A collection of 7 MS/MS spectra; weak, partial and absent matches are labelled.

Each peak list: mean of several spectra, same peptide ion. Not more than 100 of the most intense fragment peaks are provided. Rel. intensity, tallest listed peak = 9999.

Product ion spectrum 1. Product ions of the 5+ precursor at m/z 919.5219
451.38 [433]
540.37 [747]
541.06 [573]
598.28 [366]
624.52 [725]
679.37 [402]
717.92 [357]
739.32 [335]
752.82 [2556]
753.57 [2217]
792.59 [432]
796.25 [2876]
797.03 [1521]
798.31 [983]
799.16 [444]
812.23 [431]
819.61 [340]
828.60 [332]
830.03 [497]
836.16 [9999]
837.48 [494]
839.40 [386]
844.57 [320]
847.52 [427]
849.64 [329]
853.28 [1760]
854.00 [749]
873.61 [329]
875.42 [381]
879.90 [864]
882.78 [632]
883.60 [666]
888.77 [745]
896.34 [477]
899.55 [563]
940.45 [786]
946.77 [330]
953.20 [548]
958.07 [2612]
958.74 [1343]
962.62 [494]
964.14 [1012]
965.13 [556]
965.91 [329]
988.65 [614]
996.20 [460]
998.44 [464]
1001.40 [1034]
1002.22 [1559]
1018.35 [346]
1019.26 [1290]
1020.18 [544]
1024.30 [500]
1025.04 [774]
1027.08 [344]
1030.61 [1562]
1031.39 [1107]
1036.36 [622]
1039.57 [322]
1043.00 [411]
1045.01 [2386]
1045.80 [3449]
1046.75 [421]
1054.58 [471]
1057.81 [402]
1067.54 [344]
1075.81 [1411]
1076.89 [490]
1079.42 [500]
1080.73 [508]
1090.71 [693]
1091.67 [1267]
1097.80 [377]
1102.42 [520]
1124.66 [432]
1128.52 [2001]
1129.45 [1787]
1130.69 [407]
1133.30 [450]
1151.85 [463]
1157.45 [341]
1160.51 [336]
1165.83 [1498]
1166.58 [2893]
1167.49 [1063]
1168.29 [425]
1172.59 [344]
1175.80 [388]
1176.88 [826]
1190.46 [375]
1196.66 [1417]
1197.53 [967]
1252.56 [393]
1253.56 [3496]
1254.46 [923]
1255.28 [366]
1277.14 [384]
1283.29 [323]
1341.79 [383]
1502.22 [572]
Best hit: [iTRAQ8plex]-K[iTRAQ8plex]ILVAC[Carbamidomethyl]LTTTVDLLNQLPDTAISPC[Carbamidomethyl]PAPYAPSLK[iTRAQ8plex], very high
Modifications: an iTRAQ 8-plex tag on the N-terminus, an iTRAQ 8-plex tag on K1, carbamidomethylation on C6, carbamidomethylation on C25 and an iTRAQ 8-plex tag on K34 | Cleavages seen: 9 of 33
Peaks accounted for: y1 at 451.38, y11++ at 752.82, y5 at 819.61, y13++ at 853.28, b13++ at 1019.26, y17++ at 1045.01, b14++ at 1075.81, y19++ at 1165.83, b16++ at 1196.66, b17++ at 1253.56

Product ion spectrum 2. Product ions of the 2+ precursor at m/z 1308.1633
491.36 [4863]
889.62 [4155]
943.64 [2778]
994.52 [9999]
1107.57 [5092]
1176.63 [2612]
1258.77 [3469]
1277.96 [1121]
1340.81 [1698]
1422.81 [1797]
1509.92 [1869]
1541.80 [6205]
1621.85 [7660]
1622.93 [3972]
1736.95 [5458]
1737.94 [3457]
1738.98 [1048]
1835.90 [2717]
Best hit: [iTRAQ8plex]-ADC[Carbamidomethyl]LDDLSYAIMYEVTK[iTRAQ8plex], very high
Modifications: an iTRAQ 8-plex tag on the N-terminus, carbamidomethylation on C3 and an iTRAQ 8-plex tag on K17 | Cleavages seen: 8 of 16
Peaks accounted for: b2 at 491.36, y5 at 943.64, b6 at 994.52, b7 at 1107.57, b8-H2O at 1176.63, y8 at 1258.77, b11 at 1541.80, y11 at 1621.85, y11 isotope at 1622.93, y12 at 1736.95, y12 isotope at 1737.94, b13 at 1835.90

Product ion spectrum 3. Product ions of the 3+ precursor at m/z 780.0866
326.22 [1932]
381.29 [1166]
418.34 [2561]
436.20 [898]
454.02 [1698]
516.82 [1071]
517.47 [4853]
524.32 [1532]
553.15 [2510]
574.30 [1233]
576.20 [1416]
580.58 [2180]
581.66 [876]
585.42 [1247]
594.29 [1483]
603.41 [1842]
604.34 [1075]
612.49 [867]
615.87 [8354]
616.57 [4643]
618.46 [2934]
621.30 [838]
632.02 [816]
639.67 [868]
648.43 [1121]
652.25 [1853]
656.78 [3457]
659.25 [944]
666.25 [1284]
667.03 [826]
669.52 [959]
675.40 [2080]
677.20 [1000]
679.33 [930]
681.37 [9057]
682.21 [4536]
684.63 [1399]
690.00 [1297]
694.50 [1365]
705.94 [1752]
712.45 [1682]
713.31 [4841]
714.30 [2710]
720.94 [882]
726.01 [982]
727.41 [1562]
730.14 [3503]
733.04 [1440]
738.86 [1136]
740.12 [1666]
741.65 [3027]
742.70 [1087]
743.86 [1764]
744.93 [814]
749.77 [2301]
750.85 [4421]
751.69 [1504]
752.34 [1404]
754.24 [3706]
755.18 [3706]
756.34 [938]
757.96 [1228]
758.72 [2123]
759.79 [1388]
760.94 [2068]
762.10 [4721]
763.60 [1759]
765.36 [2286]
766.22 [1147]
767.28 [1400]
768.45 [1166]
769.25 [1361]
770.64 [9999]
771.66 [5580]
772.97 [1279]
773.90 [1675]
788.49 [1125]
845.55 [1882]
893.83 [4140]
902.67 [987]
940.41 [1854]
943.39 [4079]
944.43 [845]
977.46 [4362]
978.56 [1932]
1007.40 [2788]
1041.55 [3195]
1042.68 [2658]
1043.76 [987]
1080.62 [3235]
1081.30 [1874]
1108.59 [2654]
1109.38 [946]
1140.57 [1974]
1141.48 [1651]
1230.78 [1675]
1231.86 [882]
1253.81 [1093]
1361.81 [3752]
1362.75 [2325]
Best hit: [iTRAQ8plex]-LVTGLGGSGLAMPVEVVQFC[Carbamidomethyl], very high
Modifications: an iTRAQ 8-plex tag on the N-terminus and carbamidomethylation on C20 | Cleavages seen: 16 of 19
Peaks accounted for: y2 at 326.22, b1 at 418.34, y3-H2O at 436.20, y3 at 454.02, b2 at 517.47, y4 at 553.15, b10++ at 580.58, b11++ at 615.87, b3 at 618.46, y5 at 652.25, b4 at 675.40, b12++ at 681.37, b13++ at 730.14, b14-H2O++ or b5-H2O at 770.64, b5 at 788.49, b6 at 845.55, b16++ at 893.83, b7 at 902.67, b17++ at 943.39, y8 at 977.46, y8 isotope at 978.56, b18++ at 1007.40, b19++ at 1080.62, y9 at 1108.59, b11 at 1230.78, b11 isotope at 1231.86, b12 at 1361.81, b12 isotope at 1362.75

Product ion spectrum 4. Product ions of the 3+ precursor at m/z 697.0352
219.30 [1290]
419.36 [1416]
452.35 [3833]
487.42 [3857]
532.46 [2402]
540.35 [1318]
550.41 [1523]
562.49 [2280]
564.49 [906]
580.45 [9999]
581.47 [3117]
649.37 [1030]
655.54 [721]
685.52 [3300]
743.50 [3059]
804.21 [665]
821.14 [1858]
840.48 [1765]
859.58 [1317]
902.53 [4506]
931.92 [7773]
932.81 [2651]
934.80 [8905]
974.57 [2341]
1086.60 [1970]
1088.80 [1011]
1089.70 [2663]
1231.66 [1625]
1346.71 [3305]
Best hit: [iTRAQ8plex]-NLIEQ[Deamidated]AEQDYEK[iTRAQ8plex], low; else [iTRAQ8plex]-NLIEQAEQ[Deamidated]DYEK[iTRAQ8plex], low; else [iTRAQ8plex]-N[Deamidated]LIEQAEQDYEK[iTRAQ8plex], very low
Too few site-determining ions to place the modification firmly.
Peaks accounted for (best match): b1 at 419.36, b5++ at 452.35, b2 at 532.46, y2-H2O at 562.49, y2 at 580.45, y2 isotope at 581.47, y8-H2O++ at 649.37, y3 at 743.50, y4-H2O at 840.48, b6 at 974.57, b7-NH3 at 1086.60, b8 at 1231.66, b9 at 1346.71

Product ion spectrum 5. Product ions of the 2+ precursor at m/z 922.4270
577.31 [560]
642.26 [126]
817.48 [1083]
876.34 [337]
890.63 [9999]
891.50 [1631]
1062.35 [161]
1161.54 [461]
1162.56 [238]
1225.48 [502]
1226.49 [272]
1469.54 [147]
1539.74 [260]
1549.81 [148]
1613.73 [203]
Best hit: [iTRAQ8plex]-AGADVVSPSDM[Oxidation]M[Oxidation]DGR, low
Peaks accounted for: b6 at 817.48, a7 at 876.34, y11 at 1225.48, y11 isotope at 1226.49

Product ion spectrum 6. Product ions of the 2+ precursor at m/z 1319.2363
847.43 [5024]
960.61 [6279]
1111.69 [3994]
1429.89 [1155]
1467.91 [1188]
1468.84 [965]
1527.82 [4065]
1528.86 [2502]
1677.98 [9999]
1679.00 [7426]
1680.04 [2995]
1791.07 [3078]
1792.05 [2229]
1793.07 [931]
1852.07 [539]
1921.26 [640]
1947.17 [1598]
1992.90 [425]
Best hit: [iTRAQ8plex]-GDLGAELPIEEVPLLQEEIIR, low
Peaks accounted for: b6 at 847.43, b7 at 960.61, y12 at 1467.91, y12 isotope at 1468.84, b12 at 1527.82, b12 isotope at 1528.86, y14 at 1677.98, y14 isotope at 1679.00, y15 at 1791.07, y15 isotope at 1792.05

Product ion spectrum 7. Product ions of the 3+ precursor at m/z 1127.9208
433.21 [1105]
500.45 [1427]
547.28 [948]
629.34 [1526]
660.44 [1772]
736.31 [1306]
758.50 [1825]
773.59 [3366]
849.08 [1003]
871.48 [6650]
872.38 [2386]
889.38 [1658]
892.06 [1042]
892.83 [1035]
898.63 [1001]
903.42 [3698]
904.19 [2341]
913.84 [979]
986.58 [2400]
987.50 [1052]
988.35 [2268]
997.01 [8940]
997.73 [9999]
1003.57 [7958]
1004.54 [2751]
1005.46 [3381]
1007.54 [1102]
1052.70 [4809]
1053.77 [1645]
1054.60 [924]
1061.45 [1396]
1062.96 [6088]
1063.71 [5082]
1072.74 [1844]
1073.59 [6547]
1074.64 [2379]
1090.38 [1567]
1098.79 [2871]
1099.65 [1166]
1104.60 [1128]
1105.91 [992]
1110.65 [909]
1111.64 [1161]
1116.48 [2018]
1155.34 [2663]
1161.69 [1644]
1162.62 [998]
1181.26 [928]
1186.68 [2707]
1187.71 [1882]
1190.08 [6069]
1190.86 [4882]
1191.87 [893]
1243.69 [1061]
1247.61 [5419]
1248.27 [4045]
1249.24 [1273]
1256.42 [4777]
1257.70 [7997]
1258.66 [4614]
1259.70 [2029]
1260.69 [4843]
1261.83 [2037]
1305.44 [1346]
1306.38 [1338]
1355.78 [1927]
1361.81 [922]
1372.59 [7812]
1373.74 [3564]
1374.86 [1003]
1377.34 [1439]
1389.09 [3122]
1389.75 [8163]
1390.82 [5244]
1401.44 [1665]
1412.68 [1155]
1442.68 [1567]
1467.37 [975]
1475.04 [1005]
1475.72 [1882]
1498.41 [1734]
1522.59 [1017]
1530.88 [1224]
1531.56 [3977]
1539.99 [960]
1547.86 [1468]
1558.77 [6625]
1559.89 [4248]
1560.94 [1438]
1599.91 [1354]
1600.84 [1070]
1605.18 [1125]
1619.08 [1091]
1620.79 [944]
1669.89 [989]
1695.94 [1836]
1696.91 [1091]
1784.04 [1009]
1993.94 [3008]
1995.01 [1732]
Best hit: [iTRAQ8plex]-QNLIDDSAVEPLSHWDALSDLEELVLR, very high
Modifications: an iTRAQ 8-plex tag on the N-terminus | Cleavages seen: 23 of 26
Peaks accounted for: b1 at 433.21, y4 at 500.45, b2 at 547.28, y5 or y11++ at 629.34, b3 at 660.44, y6 at 758.50, b4 at 773.59, y7 at 871.48, y7 isotope at 872.38, y15++ at 892.06, b14-H2O++ at 903.42, y8 at 986.58, y8 isotope at 987.50, y17++ at 997.01, b6 at 1003.57, b6 isotope at 1004.54, b15++ at 1005.46, y18++ at 1061.45, b16++ at 1062.96, y9 at 1073.59, y9 isotope at 1074.64, b17++ at 1098.79, b18++ at 1155.34, b8 at 1161.69, b8 isotope at 1162.62, y21-H2O++ at 1181.26, y10 at 1186.68, y10 isotope at 1187.71, y21++ at 1190.08, b9-NH3 at 1243.69, y22++ at 1247.61, b20++ at 1256.42, y11 at 1257.70, y11 isotope at 1258.66, b9 at 1260.69, b9 isotope at 1261.83, y23++ at 1305.44, y24++ at 1361.81, y12 at 1372.59, y12 isotope at 1373.74, b22++ at 1377.34, b10 at 1389.75, b10 isotope at 1390.82, y26++ at 1475.72, b24++ at 1498.41, b25++ at 1547.86, y13 at 1558.77, y13 isotope at 1559.89, b12 at 1599.91, b12 isotope at 1600.84, b13-NH3 at 1669.89, y14 at 1695.94, y14 isotope at 1696.91

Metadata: Sample organism: Arabidopsis thaliana. Peptides were fragmented with CID. Fragments were measured at unit resolution, so match them within 0.5 m/z.